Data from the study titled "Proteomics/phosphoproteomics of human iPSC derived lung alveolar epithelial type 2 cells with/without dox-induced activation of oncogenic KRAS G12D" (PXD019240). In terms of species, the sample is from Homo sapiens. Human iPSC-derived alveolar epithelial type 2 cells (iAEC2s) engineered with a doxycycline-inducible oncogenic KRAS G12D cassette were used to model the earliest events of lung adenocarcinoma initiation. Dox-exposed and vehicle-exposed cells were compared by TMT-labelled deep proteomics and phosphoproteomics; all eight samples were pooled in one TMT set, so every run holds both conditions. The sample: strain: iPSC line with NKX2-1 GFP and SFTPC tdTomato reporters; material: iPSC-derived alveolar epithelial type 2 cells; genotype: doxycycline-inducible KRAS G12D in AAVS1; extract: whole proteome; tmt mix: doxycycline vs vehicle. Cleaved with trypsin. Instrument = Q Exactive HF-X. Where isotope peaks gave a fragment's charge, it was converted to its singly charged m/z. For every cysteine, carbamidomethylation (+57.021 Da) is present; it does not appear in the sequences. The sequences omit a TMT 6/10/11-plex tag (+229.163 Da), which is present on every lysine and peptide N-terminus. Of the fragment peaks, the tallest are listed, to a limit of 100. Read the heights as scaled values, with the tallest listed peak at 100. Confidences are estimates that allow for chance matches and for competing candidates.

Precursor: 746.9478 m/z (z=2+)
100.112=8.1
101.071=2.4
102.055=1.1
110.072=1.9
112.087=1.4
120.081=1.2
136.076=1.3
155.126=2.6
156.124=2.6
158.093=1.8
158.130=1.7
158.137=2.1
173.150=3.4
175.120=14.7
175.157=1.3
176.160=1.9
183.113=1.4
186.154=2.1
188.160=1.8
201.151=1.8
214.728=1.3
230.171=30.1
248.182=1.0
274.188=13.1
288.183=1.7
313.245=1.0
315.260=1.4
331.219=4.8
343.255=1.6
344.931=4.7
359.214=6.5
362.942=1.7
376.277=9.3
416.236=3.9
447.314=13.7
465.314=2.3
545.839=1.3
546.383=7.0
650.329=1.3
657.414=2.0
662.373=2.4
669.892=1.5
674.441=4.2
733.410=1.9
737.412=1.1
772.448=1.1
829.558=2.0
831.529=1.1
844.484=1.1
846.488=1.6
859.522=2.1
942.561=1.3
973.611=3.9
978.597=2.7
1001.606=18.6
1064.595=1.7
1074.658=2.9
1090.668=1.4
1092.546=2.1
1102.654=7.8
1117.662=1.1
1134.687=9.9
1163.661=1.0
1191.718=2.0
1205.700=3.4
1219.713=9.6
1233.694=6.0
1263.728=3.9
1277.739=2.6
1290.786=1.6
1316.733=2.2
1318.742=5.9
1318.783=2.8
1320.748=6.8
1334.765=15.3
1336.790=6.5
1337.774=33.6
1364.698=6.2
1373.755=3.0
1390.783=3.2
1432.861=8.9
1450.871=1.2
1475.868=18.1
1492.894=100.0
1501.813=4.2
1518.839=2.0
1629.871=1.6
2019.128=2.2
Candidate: EGVFAKEVR
How sure: very strong, 99%
Mods: only the fixed ones; Chemical formula: C62[13C]8H115N15[15N]2O18; Calculated monoisotopic mass: 1491.8815 Da; Error: -0.3 ppm; Explained intensity: 44%; Backbone bonds with an ion: 8 of 8; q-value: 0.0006; Measured neutral mass: 1491.881 Da; Residues whose order the peaks leave open: none
Peak labels: 1492.894 parent; 230.171 intact tag; 175.120 y1; 274.188 y2; 1134.687 y8; 1219.713 b7; 359.214 b1; 331.219 a1; 416.236 b2; 1318.783 b8; 978.597 y6; 662.373 b4; 1191.718 a7; 733.410 b5; 158.093 y1-NH3; 1290.786 a8; 112.087 imm R-NH3; 1090.668 b6; 545.839 b6^2; 120.081 imm F; 831.529 y5; 1117.662 y8-NH3; 102.055 imm E